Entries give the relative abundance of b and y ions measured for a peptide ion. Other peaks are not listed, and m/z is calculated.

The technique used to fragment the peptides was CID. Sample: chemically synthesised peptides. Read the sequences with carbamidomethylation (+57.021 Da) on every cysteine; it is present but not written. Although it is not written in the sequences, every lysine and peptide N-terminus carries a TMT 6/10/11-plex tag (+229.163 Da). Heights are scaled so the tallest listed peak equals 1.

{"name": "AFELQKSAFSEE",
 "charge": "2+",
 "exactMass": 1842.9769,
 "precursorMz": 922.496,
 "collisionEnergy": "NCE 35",
 "peaks": [[301.207,0.070,"b1"],[448.276,0.090,"b2"],[511.203,0.010,"y4"],[577.318,0.300,"b3"],[577.798,0.110,"y8++"],[588.363,0.270,"b6++"],[631.879,0.320,"b7++"],[667.398,0.630,"b8++"],[669.273,0.020,"y6"],[690.402,0.130,"b4"],[698.862,0.040,"y10++"],[740.932,0.860,"b9++"],[784.448,0.450,"b10++"],[818.461,0.160,"b5"],[848.969,1.000,"b11++"],[1026.531,0.140,"y7"],[1154.589,0.090,"y8"],[1175.719,0.090,"b6"],[1262.751,0.030,"b7"],[1267.673,0.180,"y9"],[1333.788,0.030,"b8"],[1396.716,0.070,"y10"],[1480.856,0.010,"b9"],[1543.784,0.080,"y11"]]}

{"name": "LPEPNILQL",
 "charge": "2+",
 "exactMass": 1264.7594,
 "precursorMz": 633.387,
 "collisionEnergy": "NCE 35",
 "peaks": [[260.160,0.216,"y2"],[343.254,0.157,"b1"],[373.245,0.235,"y3"],[486.329,0.039,"y4"],[569.350,0.314,"b3"],[697.424,0.196,"y6"],[780.445,0.196,"b5"],[893.529,1.000,"b6"],[923.520,0.137,"y8"],[1006.613,0.765,"b7"]]}

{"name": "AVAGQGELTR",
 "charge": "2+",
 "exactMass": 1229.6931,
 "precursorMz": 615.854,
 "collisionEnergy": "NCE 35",
 "peaks": [[175.119,0.040,"y1"],[276.167,0.030,"y2"],[301.207,0.580,"b1"],[389.251,0.460,"y3"],[400.276,0.550,"b2"],[471.313,0.410,"b3"],[518.293,0.030,"y4"],[528.334,0.240,"b4"],[575.315,0.130,"y5"],[656.393,0.340,"b5"],[703.373,0.060,"y6"],[713.414,0.200,"b6"],[760.395,0.440,"y7"],[831.432,0.760,"y8"],[842.457,1.000,"b7"],[930.500,0.610,"y9"],[955.541,0.310,"b8"],[1056.589,0.240,"b9"]]}

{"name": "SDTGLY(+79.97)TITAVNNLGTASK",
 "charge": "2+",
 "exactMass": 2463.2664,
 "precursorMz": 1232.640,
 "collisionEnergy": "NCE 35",
 "peaks": [[376.276,0.080,"y1"],[432.229,0.350,"b2"],[463.308,0.190,"y2"],[533.277,0.100,"b3"],[534.345,0.150,"y3"],[590.298,0.120,"b4"],[635.393,0.100,"y4"],[692.414,0.430,"y5"],[703.382,0.250,"b5"],[805.498,0.220,"y6"],[919.541,0.300,"y7"],[937.995,0.030,"y15++"],[946.412,0.220,"b6"],[966.506,0.020,"y16++"],[1017.030,0.140,"y17++"],[1033.584,1.000,"y8"],[1047.460,0.100,"b7"],[1074.543,0.020,"y18++"],[1132.652,0.620,"y9"],[1160.544,0.410,"b8"],[1203.689,0.520,"y10"],[1261.591,0.080,"b9"],[1304.737,0.730,"y11"],[1332.629,0.150,"b10"],[1417.821,0.190,"y12"],[1431.697,0.490,"b11"],[1518.869,0.230,"y13"],[1545.740,0.150,"b12"],[1659.783,0.080,"b13"],[1761.899,0.100,"y14"],[1772.867,0.200,"b14"],[1829.888,0.060,"b15"],[1874.983,0.030,"y15"],[1930.936,0.020,"b16"],[1932.004,0.110,"y16"]]}

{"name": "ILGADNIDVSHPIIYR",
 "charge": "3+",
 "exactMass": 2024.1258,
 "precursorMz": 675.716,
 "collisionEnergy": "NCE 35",
 "peaks": [[331.205,0.030,"y5++"],[338.182,0.050,"y2"],[343.254,0.110,"b1"],[443.251,0.070,"y7++"],[451.266,0.070,"y3"],[456.338,0.110,"b2"],[492.785,0.090,"y8++"],[513.360,0.130,"b3"],[550.298,0.050,"y9++"],[564.350,0.060,"y4"],[584.397,0.190,"b4"],[606.840,0.020,"y10++"],[661.403,1.000,"y5"],[663.862,0.140,"y11++"],[682.872,0.090,"b11++"],[699.424,0.290,"b5"],[721.375,0.010,"y12++"],[731.399,0.020,"b12++"],[785.405,0.020,"y14++"],[787.941,0.050,"b13++"],[798.462,0.300,"y6"],[813.467,0.440,"b6"],[841.947,0.060,"y15++"],[844.483,0.140,"b14++"],[885.494,0.410,"y7"],[926.014,0.040,"b15++"],[926.551,0.210,"b7"],[984.562,0.120,"y8"],[1041.578,0.360,"b8"],[1099.589,0.220,"y9"],[1140.646,0.130,"b9"],[1212.674,0.020,"y10"],[1227.678,0.160,"b10"]]}

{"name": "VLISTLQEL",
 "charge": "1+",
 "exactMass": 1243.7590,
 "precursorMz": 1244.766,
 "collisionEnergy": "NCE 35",
 "peaks": [[442.323,0.220,"b2"],[555.407,0.360,"b3"],[642.439,0.210,"b4"],[743.486,0.290,"b5"],[856.570,0.410,"b6"],[916.535,0.020,"y8"],[984.629,0.750,"b7"],[1113.672,1.000,"b8"]]}